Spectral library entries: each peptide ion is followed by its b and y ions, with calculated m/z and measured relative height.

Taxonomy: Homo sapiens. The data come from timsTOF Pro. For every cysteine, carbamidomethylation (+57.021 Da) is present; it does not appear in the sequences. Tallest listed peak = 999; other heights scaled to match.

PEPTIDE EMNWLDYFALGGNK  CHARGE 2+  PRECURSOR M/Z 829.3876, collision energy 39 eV
261.0904 940 b_2
318.1772 614 y_3
375.1333 525 b_3
375.1987 481 y_4
488.2827 215 y_5
559.3198 999 y_6
561.2126 807 b_4
674.2966 451 b_5
706.3882 644 y_7
789.3236 355 b_6
869.4516 252 y_8
984.4785 674 y_9
1097.5626 141 y_10
1099.4553 644 b_8
1283.6418 474 y_11
1340.5980 259 b_11
1397.6848 200 y_12

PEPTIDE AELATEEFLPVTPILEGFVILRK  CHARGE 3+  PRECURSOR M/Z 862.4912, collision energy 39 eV
314.1711 530 b_3
385.2082 228 b_4
416.2980 215 y_3
486.2558 258 b_5
529.3820 69 y_4
537.8372 319 y_9^2+
615.2985 271 b_6
628.4504 405 y_5
642.9056 999 y_11^2+
693.4294 280 y_12^2+
742.9636 508 y_13^2+
744.3410 198 b_7
791.4900 758 y_14^2+
832.5403 336 y_7
848.0320 581 y_15^2+
891.4094 237 b_8
921.5662 228 y_16^2+
961.5829 250 y_8
986.0875 340 y_17^2+
1004.4935 267 b_9
1050.6088 349 y_18^2+
1074.6670 366 y_9
1101.1327 474 y_19^2+
1136.6512 388 y_20^2+
1187.7511 211 y_10
1284.8038 207 y_11
1511.7992 228 b_14

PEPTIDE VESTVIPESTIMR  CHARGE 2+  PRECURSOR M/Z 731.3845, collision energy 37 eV
229.1183 432 b_2
417.1980 359 b_4
516.2664 291 b_5
607.3232 267 y_5
629.3505 233 b_6
736.3658 247 y_6
833.4186 999 y_7
946.5026 44 y_8
1045.5710 136 y_9
1146.6188 306 y_10
1233.6508 199 y_11

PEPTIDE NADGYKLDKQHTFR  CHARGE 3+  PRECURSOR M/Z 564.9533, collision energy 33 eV
423.2350 999 y_3
560.2939 531 y_4
586.8304 851 y_9^2+
668.3621 898 y_10^2+
688.3525 492 y_5
696.8727 796 y_11^2+
754.3862 304 y_12^2+
816.4475 609 y_6
877.4050 453 b_8
931.4744 343 y_7
1044.5585 554 y_8

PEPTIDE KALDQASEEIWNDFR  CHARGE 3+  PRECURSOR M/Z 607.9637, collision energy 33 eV
437.2143 693 y_3
551.2573 999 y_4
556.3090 477 b_5
627.3461 684 b_6
714.3781 630 b_7
737.3365 801 y_5
850.4206 549 y_6
972.4633 639 b_9

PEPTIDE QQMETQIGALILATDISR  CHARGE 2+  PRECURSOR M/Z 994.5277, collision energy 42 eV
262.1510 459 y_2
490.2620 987 y_4
517.2075 999 b_4
591.3097 655 y_5
618.2552 941 b_5
662.3468 517 y_6
746.3138 735 b_6
775.4308 700 y_7
859.3978 539 b_7
888.5149 689 y_8
987.4564 758 b_9
1001.5990 620 y_9
1129.6576 792 y_11

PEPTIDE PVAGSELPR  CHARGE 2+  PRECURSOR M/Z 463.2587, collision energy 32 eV
385.2558 373 y_3
514.2984 344 y_4
658.3519 50 y_6
729.3890 999 y_7
828.4574 390 y_8

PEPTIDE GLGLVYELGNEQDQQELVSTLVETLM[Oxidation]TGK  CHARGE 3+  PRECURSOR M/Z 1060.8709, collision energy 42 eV
452.2173 553 y_4
666.3491 999 y_6
704.3918 322 y_13^2+
732.3926 644 b_7
795.3917 413 y_7
894.4601 652 y_8
1007.5442 495 y_9
1018.5145 454 y_18^2+
1145.5837 438 b_11
1195.6239 595 y_11
1407.7764 528 y_13

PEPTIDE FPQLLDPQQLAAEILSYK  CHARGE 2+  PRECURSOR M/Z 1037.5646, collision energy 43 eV
397.2082 999 y_3
599.3552 541 b_5
714.3821 770 b_6
752.4189 511 y_6
823.4560 663 y_7
894.4931 435 y_8
1360.7471 663 y_12

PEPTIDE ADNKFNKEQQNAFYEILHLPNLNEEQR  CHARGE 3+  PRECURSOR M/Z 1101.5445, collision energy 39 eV
303.1775 366 y_2
432.2201 470 y_3
500.2463 304 y_8^2+
561.2627 275 y_4
625.3178 366 y_10^2+
675.3057 467 y_5
788.3897 253 y_6
902.4326 123 y_7
999.4854 999 y_8
1152.5740 210 b_19^2+

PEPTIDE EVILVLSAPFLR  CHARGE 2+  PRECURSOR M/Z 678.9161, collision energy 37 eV
229.1183 174 b_2
342.2024 326 b_3
455.2864 458 b_4
532.3242 221 y_4
554.3548 400 b_5
603.3613 434 y_5
667.4389 260 b_6
690.3933 544 y_6
803.4774 999 y_7
825.5081 24 b_8
902.5458 344 y_8
1015.6299 402 y_9
1128.7140 142 y_10

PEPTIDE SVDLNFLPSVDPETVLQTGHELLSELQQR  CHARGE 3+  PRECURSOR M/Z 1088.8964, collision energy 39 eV
302.1347 999 b_3
676.3301 961 b_6
789.4141 94 b_7
1039.5475 443 y_18^2+
1146.5951 961 y_20^2+
1238.6376 85 y_22^2+
1295.1796 754 y_23^2+

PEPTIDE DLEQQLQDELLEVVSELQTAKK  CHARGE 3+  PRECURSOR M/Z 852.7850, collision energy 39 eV
229.1183 330 b_2
346.2449 161 y_3
358.1609 427 b_3
447.2926 187 y_4
486.2195 193 b_4
551.8270 221 y_10^2+
575.3511 200 y_5
614.2780 999 b_5
616.3483 263 y_11^2+
672.8903 242 y_12^2+
688.4352 91 y_6
727.3621 242 b_6
729.4323 57 y_13^2+
793.9536 424 y_14^2+
817.4778 133 y_7
851.4671 349 y_15^2+
855.4207 138 b_7
904.5098 317 y_8
915.4964 786 y_16^2+
970.4476 216 b_8
972.0384 421 y_17^2+
1003.5782 349 y_9
1036.0677 372 y_18^2+
1099.4902 133 b_9
1100.0970 349 y_19^2+
1102.6466 161 y_10
1164.6183 23 y_20^2+
1212.5742 161 b_10
1231.6892 250 y_11
1344.7733 114 y_12
1454.7009 122 b_12
1457.8574 114 y_13